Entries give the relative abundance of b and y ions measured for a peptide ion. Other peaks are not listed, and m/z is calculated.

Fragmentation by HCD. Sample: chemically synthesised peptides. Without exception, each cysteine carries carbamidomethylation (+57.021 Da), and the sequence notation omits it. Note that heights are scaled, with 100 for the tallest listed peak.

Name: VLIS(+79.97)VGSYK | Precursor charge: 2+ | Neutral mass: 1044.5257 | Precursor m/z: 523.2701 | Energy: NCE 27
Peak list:
147.113	15 <y1>
213.160	100 <b2>
310.176	6 <y2>
326.244	5 <b3>
397.208	5 <y3>
417.194	27 <y7 2+>
454.230	29 <y4>
473.736	38 <y8 2+>
553.298	14 <y5>
720.296	63 <y6>
833.380	62 <y7>
946.465	31 <y8>

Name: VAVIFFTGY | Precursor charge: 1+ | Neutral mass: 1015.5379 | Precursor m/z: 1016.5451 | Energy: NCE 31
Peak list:
171.113	29 <b2>
182.081	10 <y1>
239.103	10 <y2>
270.181	100 <b3>
340.150	26 <y3>
383.265	30 <b4>
487.219	7 <y4>
530.334	18 <b5>
634.287	8 <y5>
677.402	7 <b6>

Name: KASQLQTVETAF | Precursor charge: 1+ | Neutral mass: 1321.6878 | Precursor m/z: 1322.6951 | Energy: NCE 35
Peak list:
166.086	3 <y1>
200.139	12 <b2>
237.123	3 <y2>
287.171	13 <b3>
338.171	4 <y3>
415.230	27 <b4>
467.214	3 <y4>
528.314	80 <b5>
566.282	2 <y5>
656.373	89 <b6>
667.330	3 <y6>
757.420	73 <b7>
856.489	100 <b8>
908.472	2 <y8>
985.531	68 <b9>
1086.579	30 <b10>
1157.616	33 <b11>

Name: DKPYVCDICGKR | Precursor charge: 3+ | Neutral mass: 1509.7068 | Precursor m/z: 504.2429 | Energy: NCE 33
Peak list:
175.119	16 <y1>
244.129	15 <b2>
260.637	6 <y4 2+>
303.214	2 <y2>
317.179	11 <y5 2+>
360.235	16 <y3>
374.692	1 <y6 2+>
454.707	16 <y7 2+>
504.245	27 <b4>
520.266	41 <y4>
585.773	22 <y9 2+>
603.314	4 <b5>
633.350	19 <y5>
634.300	100 <y10 2+>
748.377	21 <y6>
763.344	3 <b6>
878.371	8 <b7>
908.408	46 <y7>
991.455	2 <b8>
1007.476	39 <y8>
1170.539	13 <y9>

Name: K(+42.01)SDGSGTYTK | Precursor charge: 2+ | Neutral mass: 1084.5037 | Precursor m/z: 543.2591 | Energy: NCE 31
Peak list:
147.113	24 <y1>
248.160	23 <y2>
258.145	35 <b2>
373.172	14 <b3>
411.224	16 <y3>
512.271	7 <y4>
569.293	15 <y5>
656.325	12 <y6>
675.294	2 <b7>
713.346	44 <y7>
828.373	98 <y8>
915.405	100 <y9>
939.405	2 <b9>

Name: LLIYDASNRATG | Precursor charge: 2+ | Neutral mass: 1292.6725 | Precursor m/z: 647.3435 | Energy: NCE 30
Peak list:
177.087	5 <y2>
227.175	100 <b2>
340.259	17 <b3>
404.225	1 <y4>
477.717	1 <y9 2+>
518.268	5 <y5>
534.259	3 <y10 2+>
605.300	18 <y6>
618.350	2 <b5>
676.337	40 <y7>
791.364	61 <y8>
954.428	96 <y9>
1046.563	3 <b9>
1067.512	49 <y10>
1117.600	2 <b10>
1180.596	6 <y11>